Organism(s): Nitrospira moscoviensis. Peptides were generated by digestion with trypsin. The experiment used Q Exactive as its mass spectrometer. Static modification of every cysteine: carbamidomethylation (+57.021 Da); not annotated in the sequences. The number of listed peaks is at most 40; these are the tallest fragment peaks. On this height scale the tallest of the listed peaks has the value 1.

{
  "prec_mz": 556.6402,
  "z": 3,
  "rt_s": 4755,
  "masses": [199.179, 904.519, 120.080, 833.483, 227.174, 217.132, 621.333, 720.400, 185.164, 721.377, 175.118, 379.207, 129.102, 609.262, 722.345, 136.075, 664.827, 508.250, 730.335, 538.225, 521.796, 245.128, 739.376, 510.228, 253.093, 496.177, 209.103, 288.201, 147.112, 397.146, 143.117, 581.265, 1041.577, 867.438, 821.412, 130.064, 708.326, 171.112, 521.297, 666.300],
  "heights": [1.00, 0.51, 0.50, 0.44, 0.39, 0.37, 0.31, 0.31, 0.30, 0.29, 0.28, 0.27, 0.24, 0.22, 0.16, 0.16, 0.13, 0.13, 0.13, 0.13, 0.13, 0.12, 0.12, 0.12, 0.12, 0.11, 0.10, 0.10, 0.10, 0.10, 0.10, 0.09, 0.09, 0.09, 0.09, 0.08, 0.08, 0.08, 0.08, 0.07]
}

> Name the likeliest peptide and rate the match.
ILLGDDHALVLEGFR
Match confidence: 0.99

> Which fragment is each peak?
199.179 → a2
904.519 → y8
120.080 → immonium F
833.483 → y7
227.174 → b2
621.333 → y5
720.400 → y6
721.377 → y13++
175.118 → y1
379.207 → y3
664.827 → y12++
508.250 → y4
253.093 → DH internal
209.103 → HA internal
143.117 → LG-CO internal
1041.577 → y9
171.112 → LG internal
521.297 → y9++

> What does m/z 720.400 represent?
For m/z 720.400, the assignment is y6: the last 6 residues (VLEGFR), charge 1+.

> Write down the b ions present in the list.
b2.